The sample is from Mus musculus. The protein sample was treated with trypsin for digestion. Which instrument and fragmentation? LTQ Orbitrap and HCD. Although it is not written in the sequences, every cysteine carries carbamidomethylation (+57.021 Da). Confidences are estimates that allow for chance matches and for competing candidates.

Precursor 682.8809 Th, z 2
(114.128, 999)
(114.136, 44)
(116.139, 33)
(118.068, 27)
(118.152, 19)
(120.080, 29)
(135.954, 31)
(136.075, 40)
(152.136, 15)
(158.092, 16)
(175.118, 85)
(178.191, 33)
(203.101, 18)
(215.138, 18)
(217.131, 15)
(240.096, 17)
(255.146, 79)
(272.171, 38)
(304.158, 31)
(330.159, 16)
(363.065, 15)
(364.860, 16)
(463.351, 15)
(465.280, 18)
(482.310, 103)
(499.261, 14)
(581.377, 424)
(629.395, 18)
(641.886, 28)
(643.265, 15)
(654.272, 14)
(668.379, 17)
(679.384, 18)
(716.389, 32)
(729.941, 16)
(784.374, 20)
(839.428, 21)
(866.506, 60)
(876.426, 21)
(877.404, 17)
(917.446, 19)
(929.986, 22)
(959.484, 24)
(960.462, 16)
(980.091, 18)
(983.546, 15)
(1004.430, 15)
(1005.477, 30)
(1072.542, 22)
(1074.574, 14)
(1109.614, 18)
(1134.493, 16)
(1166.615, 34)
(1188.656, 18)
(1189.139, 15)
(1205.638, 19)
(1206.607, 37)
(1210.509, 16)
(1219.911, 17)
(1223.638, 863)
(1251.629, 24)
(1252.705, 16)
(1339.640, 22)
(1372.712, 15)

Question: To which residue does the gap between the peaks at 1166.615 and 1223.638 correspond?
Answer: Difference 57.023, in line with glycine (G) (residue mass 57.021).

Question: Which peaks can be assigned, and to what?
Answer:
* 175.12 = y1 +R
* 272.17 = y2 +P
* 482.31 = y4 +PI
* 581.38 = y5 +V
* 866.51 = y8 +GID
* 1166.62 = y11 +GNE
* 1223.64 = y12 +G
* 784.37 = b8
* 158.09 = y1-NH3
* 255.15 = y2-NH3
* 465.28 = y4-NH3
* 679.38 = y6-NH3
* 1205.64 = y12-H2O
* 1206.61 = y12-NH3
* 114.13 = a1

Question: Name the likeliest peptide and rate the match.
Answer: (me2)-IGGNEGIDVPIPR [90%]

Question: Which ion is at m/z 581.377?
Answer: What appears at m/z 581.377 is y5, namely the last 5 residues (VPIPR), charge 1+.

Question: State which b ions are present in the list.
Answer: b8.

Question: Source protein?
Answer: Far upstream element-binding protein 1 (Fubp1, Q91WJ8), residues 268 to 280.